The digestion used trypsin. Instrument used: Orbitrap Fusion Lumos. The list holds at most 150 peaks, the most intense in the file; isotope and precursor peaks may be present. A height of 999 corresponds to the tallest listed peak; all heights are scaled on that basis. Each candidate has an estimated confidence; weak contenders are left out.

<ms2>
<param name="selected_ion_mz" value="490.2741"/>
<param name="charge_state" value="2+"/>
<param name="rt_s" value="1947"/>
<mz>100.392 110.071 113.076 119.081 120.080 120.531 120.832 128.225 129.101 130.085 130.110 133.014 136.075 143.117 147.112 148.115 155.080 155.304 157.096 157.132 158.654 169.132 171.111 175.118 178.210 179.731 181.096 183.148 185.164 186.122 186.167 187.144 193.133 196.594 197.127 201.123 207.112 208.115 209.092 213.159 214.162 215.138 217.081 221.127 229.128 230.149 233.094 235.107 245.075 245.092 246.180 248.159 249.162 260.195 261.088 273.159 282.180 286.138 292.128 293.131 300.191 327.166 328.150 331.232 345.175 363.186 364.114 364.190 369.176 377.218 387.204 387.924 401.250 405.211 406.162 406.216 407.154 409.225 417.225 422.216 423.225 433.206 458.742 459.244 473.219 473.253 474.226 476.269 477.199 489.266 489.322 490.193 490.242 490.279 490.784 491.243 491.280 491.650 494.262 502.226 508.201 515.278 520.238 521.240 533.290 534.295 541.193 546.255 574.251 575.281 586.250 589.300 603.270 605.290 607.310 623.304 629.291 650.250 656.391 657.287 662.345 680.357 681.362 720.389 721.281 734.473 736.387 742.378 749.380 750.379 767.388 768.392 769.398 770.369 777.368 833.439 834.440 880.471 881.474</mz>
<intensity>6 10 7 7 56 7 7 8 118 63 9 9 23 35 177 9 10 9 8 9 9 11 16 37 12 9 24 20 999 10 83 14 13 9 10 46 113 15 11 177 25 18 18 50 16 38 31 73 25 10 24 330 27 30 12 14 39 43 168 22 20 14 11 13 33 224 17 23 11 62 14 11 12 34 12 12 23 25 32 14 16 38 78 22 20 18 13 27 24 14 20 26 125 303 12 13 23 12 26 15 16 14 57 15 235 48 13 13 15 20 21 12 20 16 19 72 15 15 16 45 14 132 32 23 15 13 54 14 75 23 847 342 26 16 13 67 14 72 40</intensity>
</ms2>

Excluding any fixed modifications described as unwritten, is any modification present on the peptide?
Nope.

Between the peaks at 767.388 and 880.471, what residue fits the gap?
Gap of 113.083 observed, consistent with residue mass 113.084 for leucine or isoleucine (L/I).

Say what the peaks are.
120.080 = imm F, 129.101 = y1-18, 130.085 = y1-17, 143.117 = internal GI-28, 147.112 = y1, 148.115 = y1 M+1, 171.111 = internal GI, 185.164 = a2, 186.167 = a2 M+1, 201.123 = internal IS, 207.112 = internal SF-28, 208.115 = internal SF-28 M+1, 213.159 = b2, 214.162 = b2 M+1, 217.081 = internal DT, 230.149 = y2-18, 235.107 = internal SF, 248.159 = y2, 249.162 = y2 M+1, 282.180 = b3-18, 286.138 = internal GID, 292.128 = internal SFG, 293.131 = internal SFG M+1, 300.191 = b3, 345.175 = y3-18, 363.186 = y3, 364.190 = y3 M+1, 405.211 = internal ISFG, 406.216 = internal ISFG M+1, 433.206 = internal FGID, 476.269 = y4, 515.278 = y5-18, 533.290 = y5, 534.295 = y5 M+1, 662.345 = y6-18, 680.357 = y6, 681.362 = y6 M+1, 749.380 = y7-18, 750.379 = y7-18 M+1, 767.388 = y7, 768.392 = y7 M+1, 769.398 = y7 M+2, 833.439 = b8, 834.440 = b8 M+1, 880.471 = y8, 881.474 = y8 M+1

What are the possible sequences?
{"VISFGIDTK": 0.99}

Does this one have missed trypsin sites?
None.

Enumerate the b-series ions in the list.
b2, b3 and b8.

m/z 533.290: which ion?
At m/z 533.290: y5, corresponding to the last 5 residues (GIDTK), charge 1+.